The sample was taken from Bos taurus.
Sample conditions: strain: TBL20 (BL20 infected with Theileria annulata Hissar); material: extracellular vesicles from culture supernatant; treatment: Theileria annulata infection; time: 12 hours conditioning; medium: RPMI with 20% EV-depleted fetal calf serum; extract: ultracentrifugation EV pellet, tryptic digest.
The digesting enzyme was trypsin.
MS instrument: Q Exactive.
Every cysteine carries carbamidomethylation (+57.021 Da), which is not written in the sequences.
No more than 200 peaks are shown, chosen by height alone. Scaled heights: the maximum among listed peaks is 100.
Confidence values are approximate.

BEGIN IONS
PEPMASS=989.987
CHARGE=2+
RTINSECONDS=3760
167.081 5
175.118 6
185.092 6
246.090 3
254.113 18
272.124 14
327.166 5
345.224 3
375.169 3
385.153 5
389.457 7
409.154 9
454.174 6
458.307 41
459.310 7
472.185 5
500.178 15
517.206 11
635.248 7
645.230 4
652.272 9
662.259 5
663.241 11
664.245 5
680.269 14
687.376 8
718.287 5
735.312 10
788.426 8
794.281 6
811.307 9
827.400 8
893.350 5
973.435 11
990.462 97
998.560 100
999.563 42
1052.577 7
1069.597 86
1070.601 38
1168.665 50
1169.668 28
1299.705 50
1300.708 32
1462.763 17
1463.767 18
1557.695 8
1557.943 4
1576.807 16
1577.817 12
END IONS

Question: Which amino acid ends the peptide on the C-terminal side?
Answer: Arginine, R.

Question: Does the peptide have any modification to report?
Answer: Modifications to report: none.

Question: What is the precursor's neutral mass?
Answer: Mass (neutral) 1977.959 Da, computed as (m/z − 1.00728) × 2.

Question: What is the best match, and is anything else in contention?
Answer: PSSMNYMVAPITGGDIGIR
Confidence in the match: 99%

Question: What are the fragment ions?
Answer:
175.118  y1+
345.224  y3+
458.307  y4+
687.376  y7+
788.426  y8+
998.560  y10+
1069.597  y11+
1168.665  y12+
1299.705  y13+
1462.763  y14+
1576.807  y15+
185.092  b2+
272.124  b3+
517.206  b5+
680.269  b6+
811.307  b7+
1052.577  y11-NH3+
167.081  b2-H2O+
254.113  b3-H2O+
385.153  b4-H2O+
500.178  b5-NH3+
662.259  b6-H2O+
663.241  b6-NH3+
794.281  b7-NH3+
893.350  b8-NH3+
652.272  a6+
246.090  internal MN
409.154  internal MNY
459.310  y4+ M+1
664.245  b6-NH3+ M+1
999.563  y10+ M+1
1070.601  y11+ M+1
1169.668  y12+ M+1
1300.708  y13+ M+1
1463.767  y14+ M+1
1577.817  y15+ M+1